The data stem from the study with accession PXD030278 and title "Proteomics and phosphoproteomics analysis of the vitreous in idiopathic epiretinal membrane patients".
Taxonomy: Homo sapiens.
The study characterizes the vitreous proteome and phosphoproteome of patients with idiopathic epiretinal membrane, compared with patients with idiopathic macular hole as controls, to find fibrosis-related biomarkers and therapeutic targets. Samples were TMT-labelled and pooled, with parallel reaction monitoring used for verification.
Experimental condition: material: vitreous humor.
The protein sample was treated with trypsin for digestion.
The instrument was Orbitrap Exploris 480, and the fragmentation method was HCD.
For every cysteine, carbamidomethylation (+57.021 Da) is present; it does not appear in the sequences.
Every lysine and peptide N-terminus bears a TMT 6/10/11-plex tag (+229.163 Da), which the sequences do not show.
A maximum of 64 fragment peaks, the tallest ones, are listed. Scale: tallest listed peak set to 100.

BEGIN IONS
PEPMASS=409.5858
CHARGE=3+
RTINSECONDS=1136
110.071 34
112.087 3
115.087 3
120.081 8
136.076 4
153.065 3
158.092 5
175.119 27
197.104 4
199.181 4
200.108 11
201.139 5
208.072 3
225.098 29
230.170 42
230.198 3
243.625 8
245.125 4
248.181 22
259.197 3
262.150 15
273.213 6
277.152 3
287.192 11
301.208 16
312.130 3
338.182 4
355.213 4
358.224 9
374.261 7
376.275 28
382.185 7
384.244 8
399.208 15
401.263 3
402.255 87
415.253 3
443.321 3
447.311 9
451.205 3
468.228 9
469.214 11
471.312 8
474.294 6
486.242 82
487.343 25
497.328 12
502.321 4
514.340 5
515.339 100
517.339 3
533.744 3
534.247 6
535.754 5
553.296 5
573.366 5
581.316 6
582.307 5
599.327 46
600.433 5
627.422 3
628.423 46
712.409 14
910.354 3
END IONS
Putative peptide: ATILISHSR, confident
Molecular formula: C51[13C]4H96N15[15N]O15
Error: +0.8 ppm
Bonds covered: 8 of 8
Protein's organism: Homo sapiens
Ion assignments:
175.119	y1
262.150	y2
399.208	y3
200.108	y3^2
486.242	y4
243.625	y4^2
599.327	y5
712.409	y6
301.208	b1
402.255	b2
515.339	b3
628.423	b4
158.092	y1-NH3
245.125	y2-NH3
382.185	y3-NH3
468.228	y4-H2O
469.214	y4-NH3
581.316	y5-H2O
384.244	b2-H2O
497.328	b3-H2O
474.294	b7-H2O^2
273.213	a1
374.261	a2
487.343	a3
600.433	a4
197.104	int SH-CO
225.098	int SH
312.130	int SHS
338.182	int ISH
110.071	immonium H
112.087	immonium R-NH3
230.170	intact tag